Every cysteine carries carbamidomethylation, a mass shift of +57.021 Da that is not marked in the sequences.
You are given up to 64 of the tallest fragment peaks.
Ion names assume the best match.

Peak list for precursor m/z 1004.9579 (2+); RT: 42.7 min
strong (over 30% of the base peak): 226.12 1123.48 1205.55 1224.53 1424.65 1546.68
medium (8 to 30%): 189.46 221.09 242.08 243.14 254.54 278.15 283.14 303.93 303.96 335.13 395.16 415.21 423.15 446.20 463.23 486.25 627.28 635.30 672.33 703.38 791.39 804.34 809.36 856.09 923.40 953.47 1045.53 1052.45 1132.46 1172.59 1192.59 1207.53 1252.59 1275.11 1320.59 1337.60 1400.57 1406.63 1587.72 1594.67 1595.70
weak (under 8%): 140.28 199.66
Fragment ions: 278.15 -> y2 +MK; 415.21 -> y3 +H; 486.25 -> y4 +A; 672.33 -> y5 +W; 1045.53 -> y8 +PYL; 1205.55 -> y9 +C; 1320.59 -> y10 +D; 1546.68 -> y12 +PE; 221.09 -> b2 +YG; 335.13 -> b3 +N; 463.23 -> b4 +K; 804.34 -> b7 +PED; 446.20 -> b4-NH3; 923.40 -> b15-NH3^2+
Suggested sequence: YGNKPEDCPYLWAHMK, 99%
Explained intensity: 37%; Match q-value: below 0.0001; Precursor neutral mass: 2007.901 Da; Residues whose order the peaks leave open: Y1-G2, P5-E6, P9-L11, M15-K16
Probable second peptide in the scan: DSGYYSLTAENSSGSDTQK, 2+, precursor 1005.42. Ions: 423.15 -> b4; 635.30 -> y6; 809.36 -> y8; 1052.45 -> y10; 1123.48 -> y11; 1224.53 -> y12; 1424.65 -> y14; 1587.72 -> y15

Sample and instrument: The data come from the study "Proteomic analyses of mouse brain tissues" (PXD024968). Sample origin: Mus musculus. The protease used was trypsin. Instrument and fragmentation method: Q Exactive HF, HCD.